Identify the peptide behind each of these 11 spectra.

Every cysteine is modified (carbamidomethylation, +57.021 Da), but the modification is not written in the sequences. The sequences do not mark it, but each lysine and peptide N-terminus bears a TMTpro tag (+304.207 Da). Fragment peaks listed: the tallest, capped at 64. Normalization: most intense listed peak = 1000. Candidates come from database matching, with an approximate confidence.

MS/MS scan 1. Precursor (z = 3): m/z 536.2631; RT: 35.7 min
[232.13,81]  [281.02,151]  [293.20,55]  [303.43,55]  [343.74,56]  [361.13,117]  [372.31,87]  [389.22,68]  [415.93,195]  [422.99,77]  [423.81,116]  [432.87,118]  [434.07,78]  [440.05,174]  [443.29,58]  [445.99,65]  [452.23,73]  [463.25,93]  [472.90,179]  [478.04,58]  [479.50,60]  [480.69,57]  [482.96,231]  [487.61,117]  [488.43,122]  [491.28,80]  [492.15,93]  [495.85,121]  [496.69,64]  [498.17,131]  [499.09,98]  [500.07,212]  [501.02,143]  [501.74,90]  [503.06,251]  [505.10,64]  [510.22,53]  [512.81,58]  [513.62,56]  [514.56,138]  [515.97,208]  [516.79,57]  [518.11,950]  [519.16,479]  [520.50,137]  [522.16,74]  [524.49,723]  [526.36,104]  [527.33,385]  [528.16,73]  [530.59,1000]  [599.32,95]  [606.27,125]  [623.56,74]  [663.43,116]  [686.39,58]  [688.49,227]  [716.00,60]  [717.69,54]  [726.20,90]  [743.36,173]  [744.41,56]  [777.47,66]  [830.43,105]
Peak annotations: 232.13 [y2], 343.74 [y6++], 361.13 [y3], 372.31 [y7++], 415.93 [y8++], 423.81 [b6-H2O++], 432.87 [b6++], 472.90 [y9++], 495.85 [b8-H2O++], 498.17 [y4], 530.59 [prec-H2O+++], 599.32 [y5], 606.27 [b3], 663.43 [b4], 686.39 [y6], 688.49 [b11++], 743.36 [y7], 744.41 [y7 M+1], 777.47 [b5], 830.43 [y8]
Top hit: ETAGNSGSTHEGR
Assignment confidence: 99%
Formula: C57[13C]7H104N20[15N]2O26; Calculated monoisotopic mass: 1605.7668 Da

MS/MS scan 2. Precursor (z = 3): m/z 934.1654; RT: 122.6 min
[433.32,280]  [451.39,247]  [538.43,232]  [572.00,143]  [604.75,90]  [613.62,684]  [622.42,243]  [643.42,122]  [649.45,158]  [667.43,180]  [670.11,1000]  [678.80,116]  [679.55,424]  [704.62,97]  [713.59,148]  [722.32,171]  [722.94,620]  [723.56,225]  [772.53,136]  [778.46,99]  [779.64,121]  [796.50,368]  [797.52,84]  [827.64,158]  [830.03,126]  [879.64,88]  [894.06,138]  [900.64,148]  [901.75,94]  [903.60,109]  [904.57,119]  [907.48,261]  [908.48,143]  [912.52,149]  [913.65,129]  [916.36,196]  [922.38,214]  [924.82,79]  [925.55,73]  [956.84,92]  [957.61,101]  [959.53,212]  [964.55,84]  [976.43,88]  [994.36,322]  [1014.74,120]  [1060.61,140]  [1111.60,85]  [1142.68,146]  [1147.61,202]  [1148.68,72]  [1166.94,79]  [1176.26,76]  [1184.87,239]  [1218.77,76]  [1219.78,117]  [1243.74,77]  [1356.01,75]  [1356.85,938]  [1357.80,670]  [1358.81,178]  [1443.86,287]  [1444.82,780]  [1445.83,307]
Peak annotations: 433.32 [b1], 451.39 [y1], 538.43 [y2], 643.42 [b3], 649.45 [y3-H2O], 667.43 [y3], 670.11 [b9-H2O++], 679.55 [y9++], 713.59 [b10-H2O++], 772.53 [b4], 778.46 [y4-H2O], 779.64 [y11++], 796.50 [y4], 797.52 [y4 M+1], 827.64 [b12++], 830.03 [y12++], 894.06 [y13++], 900.64 [b5], 901.75 [b5 M+1], 912.52 [b14-H2O++], 959.53 [y5], 994.36 [b15-H2O++], 1060.61 [y6], 1142.68 [b7], 1147.61 [y7], 1148.68 [y7 M+1], 1166.94 [b18-H2O++], 1184.87 [y18++], 1356.85 [b9], 1443.86 [b10], 1444.82 [y10], 1445.83 [y10 M+1]
Top hit: QPLEQNQTISPLSTYEESK
Assignment confidence: 99%
Formula: C110[13C]14H200N26[15N]4O42; Calculated monoisotopic mass: 2799.4787 Da

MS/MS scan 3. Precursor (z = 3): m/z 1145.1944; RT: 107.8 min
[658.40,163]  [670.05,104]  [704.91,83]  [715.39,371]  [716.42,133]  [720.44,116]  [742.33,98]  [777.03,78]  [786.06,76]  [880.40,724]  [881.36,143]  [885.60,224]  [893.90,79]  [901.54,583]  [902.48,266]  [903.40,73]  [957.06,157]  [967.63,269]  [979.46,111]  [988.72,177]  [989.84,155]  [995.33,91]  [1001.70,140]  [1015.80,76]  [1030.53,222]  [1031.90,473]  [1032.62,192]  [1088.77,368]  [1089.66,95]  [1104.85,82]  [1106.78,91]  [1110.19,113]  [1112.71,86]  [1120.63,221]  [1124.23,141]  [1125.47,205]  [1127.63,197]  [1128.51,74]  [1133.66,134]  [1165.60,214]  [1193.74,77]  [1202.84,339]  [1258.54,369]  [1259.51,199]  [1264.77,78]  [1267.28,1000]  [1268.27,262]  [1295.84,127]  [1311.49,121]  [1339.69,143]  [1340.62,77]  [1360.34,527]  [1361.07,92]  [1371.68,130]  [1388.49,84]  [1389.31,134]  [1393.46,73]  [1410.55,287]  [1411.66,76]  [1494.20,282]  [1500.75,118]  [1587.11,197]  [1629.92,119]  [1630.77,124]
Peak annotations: 658.40 [y6 or b3], 715.39 [y7], 716.42 [y7 M+1], 742.33 [b12++], 786.06 [b13++], 893.90 [b15-H2O++], 901.54 [y9], 902.48 [y9 M+1], 1030.53 [y10], 1031.90 [b17++], 1088.77 [b18++], 1202.84 [b20++], 1258.54 [y12], 1259.51 [y12 M+1], 1267.28 [b21++], 1295.84 [b22++], 1339.69 [b10], 1340.62 [b10 M+1], 1360.34 [b23++], 1371.68 [y13], 1388.49 [y27++ or b24++], 1500.75 [y14]
Top hit: SEHSYSESGASGSSFEELDLEGEGPLGESR
Assignment confidence: 99%
Formula: C137[13C]7H218N36[15N]2O59; Calculated monoisotopic mass: 3432.5402 Da

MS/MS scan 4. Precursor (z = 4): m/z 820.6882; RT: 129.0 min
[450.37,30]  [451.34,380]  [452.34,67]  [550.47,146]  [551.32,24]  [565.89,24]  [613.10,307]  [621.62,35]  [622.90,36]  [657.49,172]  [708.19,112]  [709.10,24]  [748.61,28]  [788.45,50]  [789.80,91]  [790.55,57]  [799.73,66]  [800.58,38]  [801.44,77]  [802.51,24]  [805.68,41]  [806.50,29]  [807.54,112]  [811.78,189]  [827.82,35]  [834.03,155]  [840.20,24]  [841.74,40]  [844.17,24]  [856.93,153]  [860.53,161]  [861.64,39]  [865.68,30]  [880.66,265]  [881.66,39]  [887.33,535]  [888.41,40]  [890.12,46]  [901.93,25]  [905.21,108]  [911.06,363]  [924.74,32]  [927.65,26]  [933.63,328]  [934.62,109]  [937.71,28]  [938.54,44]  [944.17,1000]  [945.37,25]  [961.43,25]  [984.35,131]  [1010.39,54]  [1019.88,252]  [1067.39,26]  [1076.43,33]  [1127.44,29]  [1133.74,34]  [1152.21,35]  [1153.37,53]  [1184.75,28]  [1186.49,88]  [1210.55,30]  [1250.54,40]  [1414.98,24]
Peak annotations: 451.34 [y1], 452.34 [y1 M+1], 550.47 [y2], 551.32 [y2 M+1], 621.62 [y3], 657.49 [b10++], 708.19 [b11++], 807.54 [y19+++], 841.74 [b14++], 860.53 [b5], 861.64 [b5 M+1], 933.63 [y13++], 984.35 [y14++], 1019.88 [y15++], 1186.49 [b19++], 1414.98 [b11]
Top hit: IIEEAPATIATPAVFEHM(ox)EQCAVK
Assignment confidence: 99%
Formula: C133[13C]14H237N31[15N]4O44S2; Calculated monoisotopic mass: 3278.7176 Da

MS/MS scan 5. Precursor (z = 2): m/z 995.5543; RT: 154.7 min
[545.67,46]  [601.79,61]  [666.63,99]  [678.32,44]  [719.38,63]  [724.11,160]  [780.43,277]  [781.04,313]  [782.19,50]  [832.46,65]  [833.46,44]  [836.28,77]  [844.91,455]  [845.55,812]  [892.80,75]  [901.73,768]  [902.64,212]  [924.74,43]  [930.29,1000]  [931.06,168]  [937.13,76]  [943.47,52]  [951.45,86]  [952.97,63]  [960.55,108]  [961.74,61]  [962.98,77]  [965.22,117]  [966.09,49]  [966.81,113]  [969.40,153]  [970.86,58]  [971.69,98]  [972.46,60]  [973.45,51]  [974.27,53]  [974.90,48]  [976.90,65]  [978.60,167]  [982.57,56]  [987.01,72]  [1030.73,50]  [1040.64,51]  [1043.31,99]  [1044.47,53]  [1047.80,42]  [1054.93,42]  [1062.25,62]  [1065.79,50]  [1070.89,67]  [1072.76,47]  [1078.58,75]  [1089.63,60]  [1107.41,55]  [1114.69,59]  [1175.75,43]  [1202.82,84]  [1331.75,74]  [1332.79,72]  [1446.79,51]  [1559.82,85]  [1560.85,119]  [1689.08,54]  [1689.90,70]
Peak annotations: 719.38 [b4], 832.46 [b5], 833.46 [b5 M+1], 901.73 [y8], 902.64 [y8 M+1], 943.47 [b6-NH3], 960.55 [b6], 961.74 [b6 M+1], 1030.73 [y9], 1072.76 [b7-NH3], 1089.63 [b7], 1202.82 [b8], 1331.75 [b9], 1332.79 [b9 M+1], 1446.79 [b10], 1559.82 [b11], 1689.08 [b12], 1689.90 [b12 M+1]
Top hit: ETALLQELEDLELGI
Assignment confidence: 99%
Formula: C82[13C]7H149N17[15N]2O31; Calculated monoisotopic mass: 1989.0842 Da

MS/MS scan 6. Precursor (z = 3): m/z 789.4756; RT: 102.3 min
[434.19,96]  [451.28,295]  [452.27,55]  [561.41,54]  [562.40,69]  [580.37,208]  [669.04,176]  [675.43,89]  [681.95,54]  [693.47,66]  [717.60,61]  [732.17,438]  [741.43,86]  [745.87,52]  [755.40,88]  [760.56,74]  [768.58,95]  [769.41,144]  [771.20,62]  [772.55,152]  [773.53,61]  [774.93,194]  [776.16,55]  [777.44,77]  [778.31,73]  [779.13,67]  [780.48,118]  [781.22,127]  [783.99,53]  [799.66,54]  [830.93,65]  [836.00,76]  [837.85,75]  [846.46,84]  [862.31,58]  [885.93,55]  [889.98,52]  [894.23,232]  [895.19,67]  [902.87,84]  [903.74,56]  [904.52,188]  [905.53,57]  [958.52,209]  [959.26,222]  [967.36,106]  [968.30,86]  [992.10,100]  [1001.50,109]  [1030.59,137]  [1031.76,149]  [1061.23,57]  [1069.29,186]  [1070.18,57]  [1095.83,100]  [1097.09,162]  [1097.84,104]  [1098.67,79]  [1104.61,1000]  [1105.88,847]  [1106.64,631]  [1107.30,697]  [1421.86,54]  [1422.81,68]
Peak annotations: 434.19 [b1], 451.28 [y1], 452.27 [y1 M+1], 580.37 [y2], 669.04 [y6++], 675.43 [b3], 693.47 [y3], 732.17 [b7++], 772.55 [y4-H2O or b4-NH3], 846.46 [y9++], 894.23 [b10++ or y10-H2O++], 902.87 [y10++], 904.52 [y5], 905.53 [y5 M+1], 967.36 [y11++], 1030.59 [b6]
Top hit: EQLNQIKNPIEK
Assignment confidence: 99%
Formula: C87[13C]21H183N21[15N]6O30; Calculated monoisotopic mass: 2365.4151 Da

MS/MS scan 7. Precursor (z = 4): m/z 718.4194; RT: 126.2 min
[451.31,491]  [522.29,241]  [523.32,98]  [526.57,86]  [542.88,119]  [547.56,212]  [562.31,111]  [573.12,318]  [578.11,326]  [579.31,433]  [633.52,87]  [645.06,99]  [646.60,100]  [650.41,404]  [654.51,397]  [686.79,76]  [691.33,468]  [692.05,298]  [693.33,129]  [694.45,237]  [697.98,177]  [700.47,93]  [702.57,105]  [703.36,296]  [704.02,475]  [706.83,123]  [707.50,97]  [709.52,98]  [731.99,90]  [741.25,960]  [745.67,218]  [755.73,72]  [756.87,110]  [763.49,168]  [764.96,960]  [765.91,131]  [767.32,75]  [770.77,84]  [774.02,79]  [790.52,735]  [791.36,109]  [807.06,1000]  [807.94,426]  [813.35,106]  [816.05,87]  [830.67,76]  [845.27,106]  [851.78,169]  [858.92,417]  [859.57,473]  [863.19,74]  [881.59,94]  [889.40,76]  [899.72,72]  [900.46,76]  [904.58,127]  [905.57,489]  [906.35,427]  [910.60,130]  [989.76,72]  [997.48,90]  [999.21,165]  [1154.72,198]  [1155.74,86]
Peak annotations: 451.31 [y1], 562.31 [y2-NH3], 573.12 [b10+++], 579.31 [y2], 646.60 [y8++], 650.41 [y3], 654.51 [b12+++], 691.33 [b7++], 731.99 [b8-H2O++], 741.25 [b8++ or b14+++], 745.67 [y10++], 763.49 [y4], 764.96 [b15+++], 790.52 [b9++], 858.92 [b10++], 889.40 [y13++], 910.60 [y5], 1154.72 [y7], 1155.74 [y7 M+1]
Top hit: LEKDTADVVHPFFLAQK
Assignment confidence: 99%
Formula: C115[13C]21H215N25[15N]6O35; Calculated monoisotopic mass: 2869.6524 Da

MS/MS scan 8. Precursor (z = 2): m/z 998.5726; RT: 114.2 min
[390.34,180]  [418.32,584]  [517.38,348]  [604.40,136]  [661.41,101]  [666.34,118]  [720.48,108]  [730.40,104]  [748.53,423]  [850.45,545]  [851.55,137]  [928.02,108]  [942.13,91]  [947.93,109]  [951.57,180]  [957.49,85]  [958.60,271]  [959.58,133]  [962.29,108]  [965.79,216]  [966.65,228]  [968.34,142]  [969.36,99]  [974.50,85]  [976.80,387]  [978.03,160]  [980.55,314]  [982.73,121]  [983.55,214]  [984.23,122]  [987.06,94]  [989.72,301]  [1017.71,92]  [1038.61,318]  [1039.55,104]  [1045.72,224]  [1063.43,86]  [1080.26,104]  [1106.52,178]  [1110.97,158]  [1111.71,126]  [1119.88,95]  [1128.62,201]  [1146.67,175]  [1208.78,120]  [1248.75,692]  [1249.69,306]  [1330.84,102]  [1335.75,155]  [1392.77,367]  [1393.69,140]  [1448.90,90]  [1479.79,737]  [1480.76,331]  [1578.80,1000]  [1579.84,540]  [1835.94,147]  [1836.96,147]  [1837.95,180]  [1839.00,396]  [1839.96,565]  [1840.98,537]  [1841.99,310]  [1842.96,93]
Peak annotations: 390.34 [a1], 418.32 [b1], 517.38 [b2], 604.40 [b3], 661.41 [b4], 666.34 [y6], 720.48 [a5], 730.40 [b5-H2O], 748.53 [b5], 850.45 [y8], 851.55 [y8 M+1], 951.57 [y9], 958.60 [b7], 959.58 [b7 M+1], 989.72 [prec-H2O++], 1038.61 [y10], 1039.55 [y10 M+1], 1045.72 [b8], 1128.62 [b9-H2O], 1146.67 [b9], 1248.75 [y12], 1249.69 [y12 M+1], 1330.84 [b11], 1335.75 [y13], 1392.77 [y14], 1393.69 [y14 M+1], 1479.79 [y15], 1480.76 [y15 M+1], 1578.80 [y16], 1579.84 [y16 M+1]
Top hit: IVSGSPISTPSPSPLPR
Assignment confidence: 99%
Formula: C83[13C]7H151N21[15N]2O27; Calculated monoisotopic mass: 1995.1325 Da

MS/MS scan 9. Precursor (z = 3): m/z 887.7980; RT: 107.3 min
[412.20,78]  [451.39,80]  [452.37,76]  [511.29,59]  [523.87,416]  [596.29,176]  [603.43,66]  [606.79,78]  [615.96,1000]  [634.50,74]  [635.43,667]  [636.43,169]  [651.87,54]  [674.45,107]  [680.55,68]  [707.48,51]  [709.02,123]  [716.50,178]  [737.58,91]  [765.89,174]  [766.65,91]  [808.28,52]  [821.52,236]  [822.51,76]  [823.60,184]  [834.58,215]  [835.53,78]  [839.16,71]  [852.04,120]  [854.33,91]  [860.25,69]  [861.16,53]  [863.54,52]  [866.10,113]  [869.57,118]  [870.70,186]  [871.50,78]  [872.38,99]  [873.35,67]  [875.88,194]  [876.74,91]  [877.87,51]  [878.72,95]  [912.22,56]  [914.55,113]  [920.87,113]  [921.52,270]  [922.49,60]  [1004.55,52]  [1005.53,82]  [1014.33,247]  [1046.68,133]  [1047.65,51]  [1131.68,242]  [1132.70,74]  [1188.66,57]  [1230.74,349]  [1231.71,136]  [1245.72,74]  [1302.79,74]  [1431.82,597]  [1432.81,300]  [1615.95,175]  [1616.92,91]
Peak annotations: 451.39 [y1], 523.87 [y8++], 603.43 [b3], 615.96 [y10++], 635.43 [y3], 636.43 [y3 M+1], 651.87 [b11++], 674.45 [b4], 680.55 [y11++], 707.48 [b12-H2O++], 709.02 [y12++], 716.50 [b12++], 737.58 [y13++], 765.89 [y14++], 821.52 [y5], 834.58 [b5], 835.53 [b5 M+1], 912.22 [b17-H2O++], 914.55 [y17++], 920.87 [b17++], 921.52 [b6], 922.49 [b6 M+1], 1014.33 [b19++], 1046.68 [y8], 1047.65 [y8 M+1], 1131.68 [b8], 1132.70 [b8 M+1], 1188.66 [b9], 1230.74 [y10], 1231.71 [y10 M+1], 1245.72 [b10], 1302.79 [b11], 1431.82 [b12], 1432.81 [b12 M+1], 1615.95 [b14], 1616.92 [b14 M+1]
Top hit: ANLACSPLGGGEPSPGAGEPSK
Assignment confidence: 99%
Formula: C101[13C]14H187N27[15N]4O38S; Calculated monoisotopic mass: 2660.3725 Da

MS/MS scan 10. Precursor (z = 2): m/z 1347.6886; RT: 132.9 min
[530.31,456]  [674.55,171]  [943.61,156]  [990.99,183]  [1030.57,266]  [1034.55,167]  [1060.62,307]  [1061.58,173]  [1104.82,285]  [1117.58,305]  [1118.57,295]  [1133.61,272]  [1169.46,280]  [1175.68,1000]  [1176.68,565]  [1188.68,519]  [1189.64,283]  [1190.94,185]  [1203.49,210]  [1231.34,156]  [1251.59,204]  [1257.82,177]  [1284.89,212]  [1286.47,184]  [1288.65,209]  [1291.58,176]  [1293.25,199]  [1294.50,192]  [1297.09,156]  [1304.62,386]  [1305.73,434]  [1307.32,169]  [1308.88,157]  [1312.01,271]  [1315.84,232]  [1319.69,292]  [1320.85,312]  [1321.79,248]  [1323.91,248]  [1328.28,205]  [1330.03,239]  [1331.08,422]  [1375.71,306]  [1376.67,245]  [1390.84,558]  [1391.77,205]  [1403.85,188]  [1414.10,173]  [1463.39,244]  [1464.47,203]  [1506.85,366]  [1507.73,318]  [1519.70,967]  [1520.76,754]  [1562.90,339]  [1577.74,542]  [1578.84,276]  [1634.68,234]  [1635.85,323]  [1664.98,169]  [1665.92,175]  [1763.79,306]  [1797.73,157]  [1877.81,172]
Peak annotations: 530.31 [y4], 674.55 [b3], 943.61 [y8], 1030.57 [y9], 1060.62 [b7], 1061.58 [b7 M+1], 1117.58 [y10], 1175.68 [b8], 1176.68 [b8 M+1], 1188.68 [y11], 1189.64 [y11 M+1], 1286.47 [b9-H2O], 1304.62 [b9], 1319.69 [y12], 1375.71 [b10], 1376.67 [b10 M+1], 1390.84 [y13], 1391.77 [y13 M+1], 1506.85 [b11], 1507.73 [b11 M+1], 1519.70 [y14], 1520.76 [y14 M+1], 1577.74 [b12], 1578.84 [b12 M+1], 1634.68 [y15], 1664.98 [b13], 1665.92 [b13 M+1], 1763.79 [y16]
Top hit: QLQGSIEDEAMASSGQIDLLER
Assignment confidence: 99%
Formula: C106[13C]7H189N29[15N]2O42S; Calculated monoisotopic mass: 2693.3503 Da

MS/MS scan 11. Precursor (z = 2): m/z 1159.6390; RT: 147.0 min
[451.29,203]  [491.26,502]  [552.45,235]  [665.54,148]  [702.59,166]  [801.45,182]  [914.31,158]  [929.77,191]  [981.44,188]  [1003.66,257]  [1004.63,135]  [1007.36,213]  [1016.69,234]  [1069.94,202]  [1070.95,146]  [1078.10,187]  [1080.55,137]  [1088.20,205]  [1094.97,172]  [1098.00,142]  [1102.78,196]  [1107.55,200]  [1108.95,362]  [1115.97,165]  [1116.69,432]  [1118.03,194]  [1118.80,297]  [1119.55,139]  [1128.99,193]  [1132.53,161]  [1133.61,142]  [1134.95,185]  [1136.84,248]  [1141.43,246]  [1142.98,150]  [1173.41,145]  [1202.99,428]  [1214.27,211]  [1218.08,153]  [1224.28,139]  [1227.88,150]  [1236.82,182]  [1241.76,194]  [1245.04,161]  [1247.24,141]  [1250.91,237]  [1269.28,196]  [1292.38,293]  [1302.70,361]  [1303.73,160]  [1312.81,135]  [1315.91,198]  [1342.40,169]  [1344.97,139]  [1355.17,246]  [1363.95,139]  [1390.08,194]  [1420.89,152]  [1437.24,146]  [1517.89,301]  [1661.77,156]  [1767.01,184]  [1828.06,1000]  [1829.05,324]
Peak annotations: 451.29 [y1], 491.26 [b1], 552.45 [y2], 665.54 [y3], 702.59 [b3], 801.45 [b4], 929.77 [y5], 1003.66 [b6], 1004.63 [b6 M+1], 1016.69 [y6], 1116.69 [b7], 1202.99 [y7], 1302.70 [b8], 1303.73 [b8 M+1], 1315.91 [y8], 1517.89 [y10], 1767.01 [b12], 1828.06 [y13], 1829.05 [y13 M+1]
Top hit: WPNVSDIWSTYLTK
Assignment confidence: 99%
Formula: C97[13C]14H166N20[15N]4O29; Calculated monoisotopic mass: 2317.2604 Da

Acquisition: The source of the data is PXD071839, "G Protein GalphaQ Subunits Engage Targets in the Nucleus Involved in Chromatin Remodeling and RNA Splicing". Sample origin: Homo sapiens. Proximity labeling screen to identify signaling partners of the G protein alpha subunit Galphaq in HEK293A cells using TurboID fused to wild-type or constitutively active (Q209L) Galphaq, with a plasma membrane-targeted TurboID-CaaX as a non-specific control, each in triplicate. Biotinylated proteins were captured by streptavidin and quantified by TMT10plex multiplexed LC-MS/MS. Conditions of this sample: strain: HEK293A; material: cells; extract: streptavidin pulldown of biotinylated proteins; multiplexed conditions: Galphaq(Q209L)-TurboID, Galphaq(wild type)-TurboID, TurboID-CaaX control. The digestion used trypsin. For these measurements the instrument was Orbitrap Fusion and fragmentation was done by CID. The fragment scans are low resolution (about ±0.5 m/z).